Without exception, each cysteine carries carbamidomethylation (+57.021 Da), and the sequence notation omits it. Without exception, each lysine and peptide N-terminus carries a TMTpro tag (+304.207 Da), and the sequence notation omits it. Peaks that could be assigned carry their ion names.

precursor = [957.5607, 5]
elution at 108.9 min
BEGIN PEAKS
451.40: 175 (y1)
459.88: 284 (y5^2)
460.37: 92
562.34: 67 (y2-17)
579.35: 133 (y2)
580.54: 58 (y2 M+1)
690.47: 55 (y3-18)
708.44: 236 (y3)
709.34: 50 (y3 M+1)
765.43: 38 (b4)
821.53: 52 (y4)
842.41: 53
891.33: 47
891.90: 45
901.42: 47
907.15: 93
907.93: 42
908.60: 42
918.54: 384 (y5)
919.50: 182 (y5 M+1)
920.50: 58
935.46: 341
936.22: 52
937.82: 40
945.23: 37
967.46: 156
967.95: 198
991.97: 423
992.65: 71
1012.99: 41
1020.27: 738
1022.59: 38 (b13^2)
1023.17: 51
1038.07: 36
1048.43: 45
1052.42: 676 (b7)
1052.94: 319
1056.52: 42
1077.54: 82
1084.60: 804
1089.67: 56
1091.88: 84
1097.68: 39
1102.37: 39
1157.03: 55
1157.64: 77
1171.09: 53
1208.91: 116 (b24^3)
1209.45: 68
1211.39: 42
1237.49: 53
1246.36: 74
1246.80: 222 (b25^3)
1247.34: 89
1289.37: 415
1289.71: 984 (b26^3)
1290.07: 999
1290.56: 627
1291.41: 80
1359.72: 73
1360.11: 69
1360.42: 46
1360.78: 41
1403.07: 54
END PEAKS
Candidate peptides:
* YIAIVSTTVETKEPEKEIRPALELLEPIEQK (prob. 98%)
Molecular formula: C193[13C]28H368N42[15N]8O64
Calculated mass: 4782.7781 Da
Matched intensity: 34%
Bond coverage: 10 of 30
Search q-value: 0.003
Precursor neutral mass: 4782.767 Da
Residues the ladder does not order: Y1-I4, V5-T7, T8-E13, P14-L24

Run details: The sample is from Homo sapiens. Sample details: material: cultured cells; mixed conditions: mesothelioma patient-derived cell lines 7T, 8T, 13T and healthy primary control cells. Digestion enzyme: trypsin. Which instrument and fragmentation? Orbitrap Fusion Lumos and CID. Fragments were measured at unit resolution, so match them within 0.5 m/z.